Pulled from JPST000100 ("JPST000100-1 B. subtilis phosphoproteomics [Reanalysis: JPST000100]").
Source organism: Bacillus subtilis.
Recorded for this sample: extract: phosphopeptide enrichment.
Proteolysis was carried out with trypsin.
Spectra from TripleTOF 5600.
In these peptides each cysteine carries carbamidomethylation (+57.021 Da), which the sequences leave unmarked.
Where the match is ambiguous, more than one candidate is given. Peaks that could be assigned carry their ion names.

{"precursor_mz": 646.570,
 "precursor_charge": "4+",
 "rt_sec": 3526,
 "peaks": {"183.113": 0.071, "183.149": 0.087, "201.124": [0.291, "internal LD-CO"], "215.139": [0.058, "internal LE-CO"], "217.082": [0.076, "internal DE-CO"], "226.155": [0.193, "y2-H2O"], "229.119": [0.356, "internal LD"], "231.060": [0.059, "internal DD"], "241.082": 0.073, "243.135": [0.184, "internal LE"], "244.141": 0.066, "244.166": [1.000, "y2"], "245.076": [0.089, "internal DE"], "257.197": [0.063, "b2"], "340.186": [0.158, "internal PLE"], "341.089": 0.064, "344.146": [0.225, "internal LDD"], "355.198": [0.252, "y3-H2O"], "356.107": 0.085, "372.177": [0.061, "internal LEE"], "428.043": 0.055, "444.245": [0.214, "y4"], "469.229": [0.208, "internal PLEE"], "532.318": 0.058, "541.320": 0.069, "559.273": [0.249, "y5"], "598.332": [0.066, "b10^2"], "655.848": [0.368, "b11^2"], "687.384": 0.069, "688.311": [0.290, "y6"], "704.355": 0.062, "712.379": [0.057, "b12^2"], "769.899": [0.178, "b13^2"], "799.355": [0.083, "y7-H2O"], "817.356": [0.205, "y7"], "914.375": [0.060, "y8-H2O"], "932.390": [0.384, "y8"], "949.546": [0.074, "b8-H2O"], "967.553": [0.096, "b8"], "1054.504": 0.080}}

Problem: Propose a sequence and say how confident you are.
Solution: KKPLEELELDDLDLDEEDAEPK (prob. 0.99)

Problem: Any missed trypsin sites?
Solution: Missed cleavage count: 1; located after K1.

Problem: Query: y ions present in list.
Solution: y2, y4, y5, y6, y7 and y8.